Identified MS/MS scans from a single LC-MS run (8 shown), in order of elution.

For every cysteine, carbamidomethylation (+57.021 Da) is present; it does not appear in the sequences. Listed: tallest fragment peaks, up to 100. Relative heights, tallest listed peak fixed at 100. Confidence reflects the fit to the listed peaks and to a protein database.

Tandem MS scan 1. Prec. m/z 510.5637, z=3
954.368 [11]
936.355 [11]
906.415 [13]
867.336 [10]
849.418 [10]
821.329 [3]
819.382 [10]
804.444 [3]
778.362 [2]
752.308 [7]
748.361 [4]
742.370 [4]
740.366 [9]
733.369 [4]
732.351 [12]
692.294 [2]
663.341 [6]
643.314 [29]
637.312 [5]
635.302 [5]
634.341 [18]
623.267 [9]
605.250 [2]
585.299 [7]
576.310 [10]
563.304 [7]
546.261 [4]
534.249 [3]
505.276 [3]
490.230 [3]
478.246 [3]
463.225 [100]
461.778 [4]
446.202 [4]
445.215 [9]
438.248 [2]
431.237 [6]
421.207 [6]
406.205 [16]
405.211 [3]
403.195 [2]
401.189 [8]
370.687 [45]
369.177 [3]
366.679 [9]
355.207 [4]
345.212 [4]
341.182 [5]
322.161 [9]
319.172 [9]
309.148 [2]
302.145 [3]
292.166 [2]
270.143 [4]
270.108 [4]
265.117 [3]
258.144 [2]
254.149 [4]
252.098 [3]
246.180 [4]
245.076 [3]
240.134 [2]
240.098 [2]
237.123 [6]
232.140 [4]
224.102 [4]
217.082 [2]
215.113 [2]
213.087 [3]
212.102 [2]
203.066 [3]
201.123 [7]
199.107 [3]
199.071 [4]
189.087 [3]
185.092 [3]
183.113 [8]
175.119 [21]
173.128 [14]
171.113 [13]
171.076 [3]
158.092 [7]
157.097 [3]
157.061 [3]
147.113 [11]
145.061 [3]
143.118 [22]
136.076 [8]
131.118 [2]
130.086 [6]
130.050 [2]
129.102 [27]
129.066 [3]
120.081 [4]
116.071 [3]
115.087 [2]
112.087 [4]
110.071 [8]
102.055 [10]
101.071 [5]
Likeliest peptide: KYESDEDSLGSSGR 99%
PTMs: none; Precursor mass error: +3.3 ppm; Share of listed intensity explained: 38%; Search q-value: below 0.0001; From protein: Eukaryotic elongation factor 2 kinase (EEF2K, O00418)
Marked peaks:
* 102.06 = E immonium
* 112.09 = R-NH3 immonium
* 136.08 = Y immonium
* 158.09 = y1-NH3+
* 175.12 = y1+
* 215.11 = y2-NH3+
* 232.14 = y2+
* 240.13 = SLG-H2O internal
* 258.14 = SLG internal
* 292.17 = b2+
* 302.15 = y3-NH3+
* 319.17 = y3+
* 403.20 = b3-H2O+
* 406.21 = y4+
* 421.21 = b3+
* 445.22 = y5-H2O+
* 446.20 = y5-NH3+
* 463.23 = y5+
* 490.23 = b4-H2O+
* 576.31 = y6+
* 605.25 = b5-H2O+
* 623.27 = b5+
* 663.34 = y7+
* 752.31 = b6+
* 778.36 = y8+
* 867.34 = b7+
* 936.36 = b8-H2O+
* 954.37 = b8+

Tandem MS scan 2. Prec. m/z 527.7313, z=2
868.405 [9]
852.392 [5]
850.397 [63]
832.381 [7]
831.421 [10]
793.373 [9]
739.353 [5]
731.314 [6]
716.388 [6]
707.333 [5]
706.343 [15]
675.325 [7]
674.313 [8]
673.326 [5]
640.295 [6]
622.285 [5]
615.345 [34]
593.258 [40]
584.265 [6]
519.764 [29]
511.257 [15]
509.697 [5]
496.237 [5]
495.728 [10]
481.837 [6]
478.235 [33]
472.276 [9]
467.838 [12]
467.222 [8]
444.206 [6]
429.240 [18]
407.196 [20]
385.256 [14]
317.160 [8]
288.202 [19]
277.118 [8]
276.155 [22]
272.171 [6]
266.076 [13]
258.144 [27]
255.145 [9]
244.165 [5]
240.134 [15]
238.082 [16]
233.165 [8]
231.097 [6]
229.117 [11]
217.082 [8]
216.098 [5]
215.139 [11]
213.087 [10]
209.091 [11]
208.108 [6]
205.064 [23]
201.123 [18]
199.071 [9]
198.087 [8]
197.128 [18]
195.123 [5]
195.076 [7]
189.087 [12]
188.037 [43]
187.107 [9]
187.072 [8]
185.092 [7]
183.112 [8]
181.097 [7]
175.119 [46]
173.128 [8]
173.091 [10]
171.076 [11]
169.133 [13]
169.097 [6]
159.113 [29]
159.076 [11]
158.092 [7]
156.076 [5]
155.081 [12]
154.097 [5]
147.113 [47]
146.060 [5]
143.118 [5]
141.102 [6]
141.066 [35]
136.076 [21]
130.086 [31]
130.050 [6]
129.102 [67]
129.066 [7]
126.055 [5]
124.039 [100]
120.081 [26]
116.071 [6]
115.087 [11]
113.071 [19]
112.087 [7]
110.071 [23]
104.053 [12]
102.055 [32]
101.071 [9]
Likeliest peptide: GM(ox)GSLDAMEK 99%
PTMs: oxidation on M2; Precursor mass error: +0.9 ppm; Share of listed intensity explained: 34%; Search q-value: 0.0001; From protein: Inosine-5'-monophosphate dehydrogenase 1 (IMPDH1, P20839)
Marked peaks:
* 102.06 = E immonium
* 104.05 = M immonium
* 129.10 = y1-H2O+
* 130.09 = y1-NH3+
* 141.07 = b2-CH4SO+
* 147.11 = y1+
* 198.09 = b3-CH4SO+
* 205.06 = b2+
* 258.14 = y2-H2O+
* 276.16 = y2+
* 407.20 = y3+
* 478.24 = y4+
* 495.73 = precursor-CH4SO++
* 584.27 = b7-CH4SO+
* 593.26 = y5+
* 706.34 = y6+
* 793.37 = y7+
* 832.38 = y8-H2O+
* 850.40 = y8+

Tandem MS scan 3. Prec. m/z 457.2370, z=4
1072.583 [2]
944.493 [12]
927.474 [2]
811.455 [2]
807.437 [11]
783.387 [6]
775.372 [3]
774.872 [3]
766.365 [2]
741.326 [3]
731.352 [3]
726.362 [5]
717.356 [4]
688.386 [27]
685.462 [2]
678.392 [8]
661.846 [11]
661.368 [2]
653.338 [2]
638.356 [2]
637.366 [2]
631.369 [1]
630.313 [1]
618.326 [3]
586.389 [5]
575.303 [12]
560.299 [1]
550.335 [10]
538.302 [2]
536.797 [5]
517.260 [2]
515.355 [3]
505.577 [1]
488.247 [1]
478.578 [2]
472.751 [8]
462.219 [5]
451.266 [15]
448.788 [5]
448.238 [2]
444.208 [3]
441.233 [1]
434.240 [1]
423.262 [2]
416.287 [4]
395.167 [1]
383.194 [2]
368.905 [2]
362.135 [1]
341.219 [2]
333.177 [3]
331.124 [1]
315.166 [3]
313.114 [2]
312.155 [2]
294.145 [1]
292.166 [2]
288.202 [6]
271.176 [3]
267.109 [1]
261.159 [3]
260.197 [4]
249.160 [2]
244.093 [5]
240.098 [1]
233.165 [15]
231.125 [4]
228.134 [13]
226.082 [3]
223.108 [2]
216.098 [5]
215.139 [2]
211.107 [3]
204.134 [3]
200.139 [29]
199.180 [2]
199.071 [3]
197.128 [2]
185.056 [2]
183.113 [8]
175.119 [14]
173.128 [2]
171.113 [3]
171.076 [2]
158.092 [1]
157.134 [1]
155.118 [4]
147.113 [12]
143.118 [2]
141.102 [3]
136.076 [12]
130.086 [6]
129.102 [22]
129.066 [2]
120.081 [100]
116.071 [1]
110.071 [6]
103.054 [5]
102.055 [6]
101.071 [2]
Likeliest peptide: FLNESYKHEQVYIR 99%
PTMs: none; Precursor mass error: +1.6 ppm; Share of listed intensity explained: 62%; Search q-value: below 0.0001; From protein: Prostatic acid phosphatase (ACP3, P15309)
Marked peaks:
* 101.07 = Q immonium
* 102.06 = E immonium
* 110.07 = H immonium
* 120.08 = F immonium
* 136.08 = Y immonium
* 158.09 = y1-NH3+
* 175.12 = y1+
* 200.14 = LN-CO internal
* 216.10 = NE-CO internal
* 226.08 = NE-H2O internal
* 228.13 = LN internal
* 233.17 = a2+
* 244.09 = NE internal
* 261.16 = b2+
* 267.11 = HE internal
* 271.18 = y2-NH3+
* 288.20 = y2+
* 292.17 = YK internal
* 313.11 = NES-H2O internal
* 331.12 = NES internal
* 395.17 = HEQ internal
* 434.24 = y3-NH3+
* 444.21 = LNES internal
* 451.27 = y3+
* 472.75 = y7++
* 536.80 = y8++
* 550.34 = y4+
* 618.33 = y9++
* 653.34 = y10-NH3++
* 661.37 = y5-NH3+
* 661.85 = y10++
* 678.39 = y5+
* 717.36 = y11-H2O++
* 726.36 = y11++
* 774.87 = y12-NH3++
* 775.37 = y12-NH3++ iso1
* 783.39 = y12++
* 807.44 = y6+
* 927.47 = y7-NH3+
* 944.49 = y7+
* 1072.58 = y8+

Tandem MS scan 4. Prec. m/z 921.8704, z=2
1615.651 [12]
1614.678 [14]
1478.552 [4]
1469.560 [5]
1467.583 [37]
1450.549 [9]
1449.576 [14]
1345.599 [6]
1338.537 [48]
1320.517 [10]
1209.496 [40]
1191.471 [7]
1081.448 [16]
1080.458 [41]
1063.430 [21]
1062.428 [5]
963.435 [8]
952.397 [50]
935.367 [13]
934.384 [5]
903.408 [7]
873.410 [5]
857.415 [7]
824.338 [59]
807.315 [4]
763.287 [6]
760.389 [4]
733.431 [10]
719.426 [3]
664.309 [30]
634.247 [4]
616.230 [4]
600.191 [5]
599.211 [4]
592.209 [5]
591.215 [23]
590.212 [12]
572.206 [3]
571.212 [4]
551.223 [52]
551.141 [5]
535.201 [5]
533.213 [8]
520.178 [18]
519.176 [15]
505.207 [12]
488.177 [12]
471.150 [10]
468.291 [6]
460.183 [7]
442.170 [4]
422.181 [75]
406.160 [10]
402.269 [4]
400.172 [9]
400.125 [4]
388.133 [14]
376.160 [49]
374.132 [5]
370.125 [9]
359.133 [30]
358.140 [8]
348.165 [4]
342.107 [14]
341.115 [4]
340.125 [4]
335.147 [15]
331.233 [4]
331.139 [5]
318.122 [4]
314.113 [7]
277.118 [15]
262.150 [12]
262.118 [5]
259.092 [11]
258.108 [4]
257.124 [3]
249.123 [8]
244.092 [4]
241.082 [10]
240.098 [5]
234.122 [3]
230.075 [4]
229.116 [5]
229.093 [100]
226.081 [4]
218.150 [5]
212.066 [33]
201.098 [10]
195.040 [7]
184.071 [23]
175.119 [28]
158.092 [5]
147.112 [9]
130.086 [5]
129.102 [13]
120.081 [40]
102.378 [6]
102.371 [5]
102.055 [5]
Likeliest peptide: NNFEEEQQCLESCR 99%
PTMs: only the fixed ones; Precursor mass error: -2.5 ppm; Share of listed intensity explained: 71%; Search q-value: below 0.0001; From protein: Kunitz-type protease inhibitor 1 (SPINT1, O43278)
Marked peaks:
* 102.06 = E immonium
* 120.08 = F immonium
* 158.09 = y1-NH3+
* 175.12 = y1+
* 201.10 = a2+
* 212.07 = b2-NH3+
* 229.09 = b2+
* 234.12 = NF-CO internal
* 240.10 = EQ-H2O internal
* 241.08 = EE-H2O internal
* 249.12 = FE-CO internal
* 257.12 = QQ internal
* 258.11 = EQ internal
* 259.09 = EE internal
* 262.12 = NF internal
* 277.12 = FE internal
* 318.12 = y2-NH3+
* 335.15 = y2+
* 348.17 = a3+
* 359.13 = b3-NH3+
* 370.13 = EEE-H2O internal
* 376.16 = b3+
* 388.13 = EEE internal
* 406.16 = FEE internal
* 422.18 = y3+
* 488.18 = b4-NH3+
* 505.21 = b4+
* 533.21 = y4-H2O+
* 535.20 = FEEE internal
* 551.22 = y4+
* 616.23 = b5-H2O+
* 634.25 = b5+
* 664.31 = y5+
* 763.29 = b6+
* 807.32 = y6-NH3+
* 824.34 = y6+
* 934.38 = y7-H2O+
* 935.37 = y7-NH3+
* 952.40 = y7+
* 1063.43 = y8-NH3+
* 1080.46 = y8+
* 1209.50 = y9+
* 1320.52 = y10-H2O+
* 1338.54 = y10+
* 1449.58 = y11-H2O+
* 1450.55 = y11-NH3+
* 1467.58 = y11+

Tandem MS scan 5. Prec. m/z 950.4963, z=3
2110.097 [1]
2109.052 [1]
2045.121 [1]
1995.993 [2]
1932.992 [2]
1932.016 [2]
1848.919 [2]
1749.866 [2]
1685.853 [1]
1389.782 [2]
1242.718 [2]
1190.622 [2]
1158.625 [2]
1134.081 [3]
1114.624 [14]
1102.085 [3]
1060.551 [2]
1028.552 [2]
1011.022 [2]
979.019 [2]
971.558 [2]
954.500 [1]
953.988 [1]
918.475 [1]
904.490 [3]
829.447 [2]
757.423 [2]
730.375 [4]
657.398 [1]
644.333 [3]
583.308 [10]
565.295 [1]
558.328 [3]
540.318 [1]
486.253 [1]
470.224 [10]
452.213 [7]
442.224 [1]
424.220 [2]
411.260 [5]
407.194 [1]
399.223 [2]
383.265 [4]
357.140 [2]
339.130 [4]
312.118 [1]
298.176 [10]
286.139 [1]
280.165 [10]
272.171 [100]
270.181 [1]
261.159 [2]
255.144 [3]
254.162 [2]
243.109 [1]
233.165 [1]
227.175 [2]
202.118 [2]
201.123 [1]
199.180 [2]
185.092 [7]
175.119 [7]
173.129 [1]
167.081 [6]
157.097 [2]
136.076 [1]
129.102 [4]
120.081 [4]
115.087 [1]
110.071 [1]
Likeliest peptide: GDPSLLFVNAGM(ox)NQFKPIFLGTVDPR 99%
PTMs: oxidation on M12; Precursor mass error: +3.1 ppm; Share of listed intensity explained: 86%; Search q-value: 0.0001; From protein: Alanine--tRNA ligase, mitochondrial (AARS2, Q5JTZ9)
Marked peaks:
* 120.08 = F immonium
* 157.10 = PS-CO internal
* 167.08 = PS-H2O internal
* 173.13 = SL-CO internal
* 175.12 = y1+
* 185.09 = PS internal
* 199.18 = LL-CO internal
* 201.12 = SL internal
* 227.18 = LL internal
* 233.17 = LF-CO internal
* 243.11 = NQ internal
* 254.16 = y2-H2O+
* 255.14 = y2-NH3+
* 261.16 = LF internal
* 272.17 = y2+
* 280.17 = PSL-H2O internal
* 298.18 = PSL internal
* 339.13 = b4-H2O+
* 357.14 = b4+
* 411.26 = PSLL internal
* 452.21 = b5-H2O+
* 470.22 = b5+
* 558.33 = PSLLF internal
* 565.30 = b6-H2O+
* 583.31 = b6+
* 644.33 = y6+
* 657.40 = PSLLFV internal
* 730.38 = b7+
* 757.42 = y7+
* 829.45 = b8+
* 904.49 = y8+
* 918.48 = y16++
* 953.99 = y17++
* 979.02 = y18-CH4SO++
* 1011.02 = y18++
* 1028.55 = y19-CH4SO++
* 1060.55 = y19++
* 1102.09 = y20-CH4SO++
* 1114.62 = y10+
* 1134.08 = y20++
* 1158.63 = y21-CH4SO++
* 1190.62 = y21++
* 1242.72 = y11+
* 1389.78 = y12+

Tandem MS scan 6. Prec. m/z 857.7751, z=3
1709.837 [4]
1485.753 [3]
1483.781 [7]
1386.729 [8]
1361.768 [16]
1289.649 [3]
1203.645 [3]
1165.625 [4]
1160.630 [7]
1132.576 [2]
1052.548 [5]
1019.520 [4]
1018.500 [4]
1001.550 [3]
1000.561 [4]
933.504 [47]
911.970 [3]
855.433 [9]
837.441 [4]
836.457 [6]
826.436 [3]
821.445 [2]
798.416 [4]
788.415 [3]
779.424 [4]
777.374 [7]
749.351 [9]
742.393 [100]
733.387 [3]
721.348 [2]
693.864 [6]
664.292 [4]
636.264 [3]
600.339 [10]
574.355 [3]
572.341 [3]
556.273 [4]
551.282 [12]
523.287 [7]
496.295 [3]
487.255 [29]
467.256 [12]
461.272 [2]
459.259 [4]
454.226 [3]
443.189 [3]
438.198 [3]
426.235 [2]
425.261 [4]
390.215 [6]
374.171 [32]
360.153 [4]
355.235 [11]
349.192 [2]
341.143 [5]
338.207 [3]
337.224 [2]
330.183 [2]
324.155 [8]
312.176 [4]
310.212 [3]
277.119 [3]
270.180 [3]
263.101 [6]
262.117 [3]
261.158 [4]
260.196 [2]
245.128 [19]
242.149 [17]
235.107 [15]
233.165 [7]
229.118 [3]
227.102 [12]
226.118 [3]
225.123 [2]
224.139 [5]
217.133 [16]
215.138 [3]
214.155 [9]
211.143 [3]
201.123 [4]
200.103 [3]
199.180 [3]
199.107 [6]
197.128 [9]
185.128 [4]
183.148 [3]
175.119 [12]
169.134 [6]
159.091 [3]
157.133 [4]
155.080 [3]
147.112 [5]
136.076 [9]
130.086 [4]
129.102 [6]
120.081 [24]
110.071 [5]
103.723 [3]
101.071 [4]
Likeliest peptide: DFPFELIPEPPEGGLPGPWALHR 99%
PTMs: none; Precursor mass error: +3.0 ppm; Share of listed intensity explained: 67%; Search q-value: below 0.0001; From protein: N-terminal kinase-like protein (SCYL1, Q96KG9)
Marked peaks:
* 110.07 = H immonium
* 120.08 = F immonium
* 155.08 = PG internal
* 157.13 = AL-CO internal
* 159.09 = W immonium
* 175.12 = y1+
* 183.15 = IP-CO internal
* 185.13 = AL internal
* 199.11 = PE-CO internal
* 211.14 = IP internal
* 217.13 = FP-CO internal
* 227.10 = PE internal
* 235.11 = a2+
* 245.13 = FP internal
* 263.10 = b2+
* 277.12 = FE internal
* 312.18 = y2+
* 324.16 = PEP internal
* 341.14 = PEGG internal
* 360.15 = b3+
* 374.17 = PFE internal
* 390.22 = y6++
* 425.26 = y3+
* 438.20 = PPEGG internal
* 454.23 = PEGGL internal
* 467.26 = y8++
* 487.26 = PFEL internal
* 496.30 = y4+
* 551.28 = PPEGGL internal
* 600.34 = PFELI internal
* 636.26 = b5+
* 693.86 = y13++
* 721.35 = a6+
* 733.39 = y14-H2O++
* 742.39 = y14++
* 749.35 = b6+
* 779.42 = y6+
* 798.42 = y15-NH3++
* 836.46 = y7+
* 855.43 = y16++
* 911.97 = y17++
* 933.50 = y8+
* 1160.63 = y11+
* 1289.65 = y12+
* 1386.73 = y13+
* 1483.78 = y14+

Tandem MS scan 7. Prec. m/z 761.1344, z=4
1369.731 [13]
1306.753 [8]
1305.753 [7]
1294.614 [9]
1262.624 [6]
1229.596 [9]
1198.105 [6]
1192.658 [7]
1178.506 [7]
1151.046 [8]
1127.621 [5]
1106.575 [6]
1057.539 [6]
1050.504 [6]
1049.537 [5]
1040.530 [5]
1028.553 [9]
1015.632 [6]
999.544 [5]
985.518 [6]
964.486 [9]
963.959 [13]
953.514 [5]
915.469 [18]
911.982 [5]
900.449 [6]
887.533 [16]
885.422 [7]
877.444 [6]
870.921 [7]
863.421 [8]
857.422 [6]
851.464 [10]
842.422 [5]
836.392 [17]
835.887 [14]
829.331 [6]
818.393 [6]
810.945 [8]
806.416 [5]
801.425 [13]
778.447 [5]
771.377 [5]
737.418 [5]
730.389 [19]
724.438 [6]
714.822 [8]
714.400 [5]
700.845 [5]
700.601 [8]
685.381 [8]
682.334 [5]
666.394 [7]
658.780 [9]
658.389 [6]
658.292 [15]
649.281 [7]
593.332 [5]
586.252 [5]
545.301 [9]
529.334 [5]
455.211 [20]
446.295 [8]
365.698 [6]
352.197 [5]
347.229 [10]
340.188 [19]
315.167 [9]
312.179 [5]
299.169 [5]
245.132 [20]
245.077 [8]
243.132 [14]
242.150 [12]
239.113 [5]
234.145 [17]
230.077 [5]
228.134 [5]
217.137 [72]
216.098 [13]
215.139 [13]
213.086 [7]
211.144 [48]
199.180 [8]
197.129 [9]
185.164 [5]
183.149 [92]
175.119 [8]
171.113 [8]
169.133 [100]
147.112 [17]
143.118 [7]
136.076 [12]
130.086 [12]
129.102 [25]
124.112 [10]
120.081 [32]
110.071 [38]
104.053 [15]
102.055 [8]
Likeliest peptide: IMPLEDMNEFTTHILEVINAHM(ox)VLSK 99%
PTMs: oxidation on M22; Precursor mass error: +0.4 ppm; Share of listed intensity explained: 41%; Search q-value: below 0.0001; From protein: Replication protein A 32 kDa subunit (RPA2, P15927)
Marked peaks:
* 102.06 = E immonium
* 104.05 = M immonium
* 110.07 = H immonium
* 120.08 = F immonium
* 129.10 = y1-H2O+
* 130.09 = y1-NH3+
* 147.11 = y1+
* 215.14 = y4-NH3++
* 217.14 = a2+
* 234.15 = y2+
* 245.13 = b2+
* 299.17 = INA internal
* 340.19 = PLE internal
* 347.23 = y3+
* 352.20 = THI internal
* 365.70 = y6++
* 446.30 = y4+
* 455.21 = PLED internal
* 529.33 = y5-CH4SO+
* 586.25 = PLEDM internal
* 593.33 = y5+
* 666.39 = y6-CH4SO+
* 685.38 = y12++
* 730.39 = y6+
* 801.43 = y7+
* 915.47 = y8+
* 1028.55 = y9+
* 1040.53 = y18-H2O++
* 1049.54 = y18++
* 1106.58 = y19++
* 1127.62 = y10+
* 1192.66 = y11-CH4SO+
* 1229.60 = y21++
* 1305.75 = y12-CH4SO+
* 1306.75 = y12-CH4SO+ iso1
* 1369.73 = y12+

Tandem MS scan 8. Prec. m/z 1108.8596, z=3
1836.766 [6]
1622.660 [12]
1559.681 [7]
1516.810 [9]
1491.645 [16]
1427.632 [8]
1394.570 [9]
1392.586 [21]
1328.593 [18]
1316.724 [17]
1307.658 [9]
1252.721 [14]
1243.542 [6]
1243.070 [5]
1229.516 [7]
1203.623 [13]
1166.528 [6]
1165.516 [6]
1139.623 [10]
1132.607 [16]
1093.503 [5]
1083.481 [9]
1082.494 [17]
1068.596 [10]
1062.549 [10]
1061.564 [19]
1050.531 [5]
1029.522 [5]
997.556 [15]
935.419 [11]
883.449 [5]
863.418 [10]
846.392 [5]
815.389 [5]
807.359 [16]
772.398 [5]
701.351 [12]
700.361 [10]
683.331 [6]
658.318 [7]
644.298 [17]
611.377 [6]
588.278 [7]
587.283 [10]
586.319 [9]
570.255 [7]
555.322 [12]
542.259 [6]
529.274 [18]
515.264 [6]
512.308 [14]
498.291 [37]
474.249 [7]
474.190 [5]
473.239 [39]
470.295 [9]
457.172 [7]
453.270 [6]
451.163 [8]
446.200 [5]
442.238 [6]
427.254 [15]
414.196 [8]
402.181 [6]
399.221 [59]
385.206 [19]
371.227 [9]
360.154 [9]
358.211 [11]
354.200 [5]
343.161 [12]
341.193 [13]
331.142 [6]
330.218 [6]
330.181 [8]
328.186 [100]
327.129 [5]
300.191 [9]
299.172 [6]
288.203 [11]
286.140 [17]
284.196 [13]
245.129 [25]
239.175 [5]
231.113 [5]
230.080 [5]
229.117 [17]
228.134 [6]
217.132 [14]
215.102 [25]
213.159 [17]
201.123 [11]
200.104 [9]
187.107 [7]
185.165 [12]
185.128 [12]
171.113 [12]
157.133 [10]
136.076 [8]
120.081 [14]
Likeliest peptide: VDIVAINDPFIDLNYMVYM(ox)FQYDSTHGK 99%
PTMs: oxidation on M19; Precursor mass error: +1.5 ppm; Share of listed intensity explained: 48%; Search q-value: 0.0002; From protein: Glyceraldehyde-3-phosphate dehydrogenase (GAPDH, P04406)
Marked peaks:
* 120.08 = F immonium
* 136.08 = Y immonium
* 187.11 = a2+
* 215.10 = b2+
* 284.20 = IVA internal
* 299.17 = AIN internal
* 300.19 = a3+
* 327.13 = NDP internal
* 328.19 = b3+
* 341.19 = y3+
* 343.16 = IND internal
* 358.21 = PFI internal
* 360.15 = DPF internal
* 399.22 = DIVA internal
* 414.20 = AIND internal
* 427.25 = b4+
* 442.24 = y4+
* 470.30 = a5+
* 473.24 = DPFI internal
* 498.29 = b5+
* 529.27 = y5+
* 586.32 = PFIDL internal
* 611.38 = b6+
* 644.30 = y6+
* 700.36 = PFIDLN internal
* 807.36 = y7+
* 935.42 = y8+
* 1082.49 = y9+
* 1229.52 = y10+
* 1243.07 = y20++
* 1328.59 = y11-CH4SO+
* 1392.59 = y11+
* 1491.65 = y12+

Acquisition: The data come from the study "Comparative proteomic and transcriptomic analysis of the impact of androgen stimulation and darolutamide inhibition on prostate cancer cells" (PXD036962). The sample originates from Homo sapiens. Protease: trypsin. Which instrument and fragmentation? Q Exactive Plus and HCD.